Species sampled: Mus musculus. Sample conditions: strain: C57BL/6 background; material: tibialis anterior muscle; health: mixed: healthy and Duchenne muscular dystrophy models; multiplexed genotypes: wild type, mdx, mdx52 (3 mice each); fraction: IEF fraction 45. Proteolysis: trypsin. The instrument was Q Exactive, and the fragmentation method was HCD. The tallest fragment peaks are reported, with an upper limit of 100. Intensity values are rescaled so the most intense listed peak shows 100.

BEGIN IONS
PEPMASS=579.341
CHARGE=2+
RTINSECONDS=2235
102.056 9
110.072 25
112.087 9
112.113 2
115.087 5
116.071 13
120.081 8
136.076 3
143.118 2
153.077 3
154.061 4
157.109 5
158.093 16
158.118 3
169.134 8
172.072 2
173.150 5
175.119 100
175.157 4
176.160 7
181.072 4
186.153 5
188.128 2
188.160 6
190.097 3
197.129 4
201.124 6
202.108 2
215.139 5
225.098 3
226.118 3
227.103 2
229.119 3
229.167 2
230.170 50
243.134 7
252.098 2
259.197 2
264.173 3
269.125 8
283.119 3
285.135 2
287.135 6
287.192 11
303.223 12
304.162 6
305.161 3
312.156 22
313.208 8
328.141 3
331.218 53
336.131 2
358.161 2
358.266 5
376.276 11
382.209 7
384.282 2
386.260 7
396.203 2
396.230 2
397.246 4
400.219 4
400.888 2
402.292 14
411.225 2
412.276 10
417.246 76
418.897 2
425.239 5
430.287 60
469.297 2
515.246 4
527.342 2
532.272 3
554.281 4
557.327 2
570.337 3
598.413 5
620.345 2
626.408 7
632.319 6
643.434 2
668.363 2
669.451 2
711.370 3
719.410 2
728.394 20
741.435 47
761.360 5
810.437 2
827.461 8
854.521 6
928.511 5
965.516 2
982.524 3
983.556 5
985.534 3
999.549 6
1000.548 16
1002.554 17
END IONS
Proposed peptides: {"[+229.1629]-TVPVDLER": "99%"}
Mods: a TMT 6/10/11-plex tag on the N-terminus
Molecular formula: C48[13C]4H89N12[15N]O16
Theoretical neutral mass: 1156.6655 Da
Backbone bonds with an ion: 7 of 7
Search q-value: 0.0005
Order not fixed by the main ion series: none
Peak labels: 175.119 [y1], 304.162 [y2], 417.246 [y3], 532.272 [y4], 728.394 [y6], 827.461 [y7], 331.218 [b1], 430.287 [b2], 527.342 [b3], 626.408 [b4], 741.435 [b5], 854.521 [b6], 983.556 [b7], 157.109 [y1-H2O], 158.093 [y1-NH3], 287.135 [y2-NH3], 400.219 [y3-NH3], 515.246 [y4-NH3], 711.370 [y6-NH3], 810.437 [y7-NH3], 412.276 [b2-H2O], 303.223 [a1], 402.292 [a2], 598.413 [a4], 570.337 [precursor-H2O++], 169.134 [int. VP-CO], 197.129 [int. VP], 201.124 [int. DL-CO], 215.139 [int. LE-CO], 229.119 [int. DL], 243.134 [int. LE], 312.156 [int. PVD], 358.161 [int. DLE], 411.225 [int. VPVD], 425.239 [int. PVDL], 554.281 [int. PVDLE], 102.056 [imm. E], 112.087 [imm. R-NH3], 230.170 [whole tag]